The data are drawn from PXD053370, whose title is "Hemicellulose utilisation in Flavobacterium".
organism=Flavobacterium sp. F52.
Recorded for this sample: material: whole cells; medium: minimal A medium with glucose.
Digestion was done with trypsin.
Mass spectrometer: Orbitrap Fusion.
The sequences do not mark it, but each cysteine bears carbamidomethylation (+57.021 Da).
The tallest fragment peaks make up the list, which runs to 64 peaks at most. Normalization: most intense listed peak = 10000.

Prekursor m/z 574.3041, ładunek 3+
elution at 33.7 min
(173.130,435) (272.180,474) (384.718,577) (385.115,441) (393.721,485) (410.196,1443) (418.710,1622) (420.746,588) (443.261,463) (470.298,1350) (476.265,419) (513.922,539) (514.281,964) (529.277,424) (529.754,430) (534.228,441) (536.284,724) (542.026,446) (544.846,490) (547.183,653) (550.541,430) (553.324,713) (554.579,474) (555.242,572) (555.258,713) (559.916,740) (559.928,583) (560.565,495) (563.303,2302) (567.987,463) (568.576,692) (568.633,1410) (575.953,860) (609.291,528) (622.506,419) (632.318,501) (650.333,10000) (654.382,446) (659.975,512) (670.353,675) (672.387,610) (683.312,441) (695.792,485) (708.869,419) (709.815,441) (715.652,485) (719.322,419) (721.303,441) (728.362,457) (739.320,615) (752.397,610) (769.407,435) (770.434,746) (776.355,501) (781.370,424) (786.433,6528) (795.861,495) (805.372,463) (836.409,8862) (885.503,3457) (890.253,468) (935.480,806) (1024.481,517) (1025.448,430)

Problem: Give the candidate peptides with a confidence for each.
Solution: DKILTTNVWSSELSK
ID confidence: 99%

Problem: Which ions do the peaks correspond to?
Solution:
384.718	b7-H2O++
393.721	b7++
410.196	y7-NH3++
418.710	y7++
443.261	b8++
470.298	b4
476.265	y4
563.303	y5
568.633	precursor-NH3+++
632.318	y6-H2O
650.333	y6
654.382	b6-H2O
672.387	b6
769.407	b7-NH3
786.433	b7
836.409	y7
885.503	b8
935.480	y8

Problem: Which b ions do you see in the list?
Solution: b4, b6, b7 and b8.

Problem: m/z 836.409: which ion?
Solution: The signal at m/z 836.409 is annotated y7: the last 7 residues (WSSELSK), charge 1+.